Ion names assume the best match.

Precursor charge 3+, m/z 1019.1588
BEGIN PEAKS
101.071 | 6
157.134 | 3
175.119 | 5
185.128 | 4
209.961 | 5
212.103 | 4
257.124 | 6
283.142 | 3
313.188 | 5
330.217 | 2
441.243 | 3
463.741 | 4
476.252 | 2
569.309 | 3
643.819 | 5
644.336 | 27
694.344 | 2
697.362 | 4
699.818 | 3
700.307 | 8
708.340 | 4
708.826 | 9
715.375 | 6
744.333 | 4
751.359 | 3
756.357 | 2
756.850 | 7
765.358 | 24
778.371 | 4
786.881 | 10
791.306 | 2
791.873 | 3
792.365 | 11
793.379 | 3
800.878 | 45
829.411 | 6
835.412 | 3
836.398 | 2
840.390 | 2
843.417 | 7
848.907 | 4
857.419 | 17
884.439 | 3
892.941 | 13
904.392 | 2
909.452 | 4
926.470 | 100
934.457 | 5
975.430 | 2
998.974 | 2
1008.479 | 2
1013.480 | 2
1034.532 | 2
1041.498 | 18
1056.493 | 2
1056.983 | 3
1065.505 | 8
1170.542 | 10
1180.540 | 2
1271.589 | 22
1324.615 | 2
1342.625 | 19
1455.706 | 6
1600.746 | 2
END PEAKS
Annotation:
926.470	y9
800.878	b14++
644.336	y6
765.358	b13++
1271.589	y12
1342.625	y13
1041.498	y10
857.419	b15++
892.941	b16++
792.365	b14-NH3++
1170.542	y11
1065.505	b19++
756.850	b13-NH3++
715.375	y7
1455.706	y14
257.124	internal QQ
829.411	y8
101.071	imm(Q)
175.119	y1
643.819	b11++
313.188	b3
934.457	b17-H2O++
708.340	b12++
463.741	y9++
909.452	y9-NH3
212.103	internal PN
848.907	b15-NH3++
697.362	b6
185.128	b2
441.243	b4
791.873	b14-H2O++
1056.983	b19-NH3++
569.309	b5
283.142	internal PNA
157.134	a2
699.818	b12-NH3++
1324.615	y13-H2O
476.252	y4
756.357	b13-H2O++
1034.532	b9
1013.480	precursor-NH3+++
998.974	b18-H2O++
1056.493	b19-H2O++
1600.746	b14
Potential peptides:
1. LAQQQQLSHHDENALATEDPNAPATAER (prob. 90%)
Error: +5.1 ppm | Share of listed intensity explained: 85% | Backbone bonds with an ion: 20 of 27 | Residues the ladder does not order: L1-A2, L7-H9, H10-D11, P23-A24, T25-E27

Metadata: Digestion of the proteins employed trypsin. Analysis was carried out on Q Exactive HF.